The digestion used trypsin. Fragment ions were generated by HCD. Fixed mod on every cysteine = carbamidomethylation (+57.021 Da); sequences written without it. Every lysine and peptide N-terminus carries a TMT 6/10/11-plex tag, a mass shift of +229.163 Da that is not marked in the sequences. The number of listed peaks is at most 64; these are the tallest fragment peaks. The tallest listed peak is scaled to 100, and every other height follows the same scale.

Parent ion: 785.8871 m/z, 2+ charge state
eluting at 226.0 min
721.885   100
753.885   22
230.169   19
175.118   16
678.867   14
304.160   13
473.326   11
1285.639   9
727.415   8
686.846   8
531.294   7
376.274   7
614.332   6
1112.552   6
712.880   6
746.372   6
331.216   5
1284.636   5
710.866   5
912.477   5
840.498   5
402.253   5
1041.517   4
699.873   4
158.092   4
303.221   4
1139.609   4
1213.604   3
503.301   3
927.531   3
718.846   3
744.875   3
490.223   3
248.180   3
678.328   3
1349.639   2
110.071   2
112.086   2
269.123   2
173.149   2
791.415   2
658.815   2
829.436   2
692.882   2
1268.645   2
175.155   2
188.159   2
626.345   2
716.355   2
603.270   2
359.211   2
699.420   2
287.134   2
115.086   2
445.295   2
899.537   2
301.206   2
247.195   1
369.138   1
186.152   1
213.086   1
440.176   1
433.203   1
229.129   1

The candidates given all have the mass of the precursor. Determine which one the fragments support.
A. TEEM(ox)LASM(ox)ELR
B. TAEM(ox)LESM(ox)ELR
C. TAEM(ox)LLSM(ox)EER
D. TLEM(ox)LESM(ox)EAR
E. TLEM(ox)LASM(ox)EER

Choice C (TAEM(ox)LLSM(ox)EER). Number of matched b and y ions: 2 for A, 6 for B, 8 for C, 2 for D and 4 for E.

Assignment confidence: almost certain
Peak annotations: 175.12: y1, 304.16: y2, 433.20: y3, 331.22: b1, 402.25: b2, 531.29: b3, 678.33: b4, 791.42: b5, 158.09: y1-NH3, 287.13: y2-NH3, 603.27: y5-CH4SO, 716.36: y6-CH4SO, 829.44: y7-CH4SO, 614.33: b4-CH4SO, 727.42: b5-CH4SO, 840.50: b6-CH4SO, 927.53: b7-CH4SO, 303.22: a1, 503.30: a3, 753.89: precursor-CH4SO²⁺, 112.09: immonium R-NH3, 230.17: cleaved tag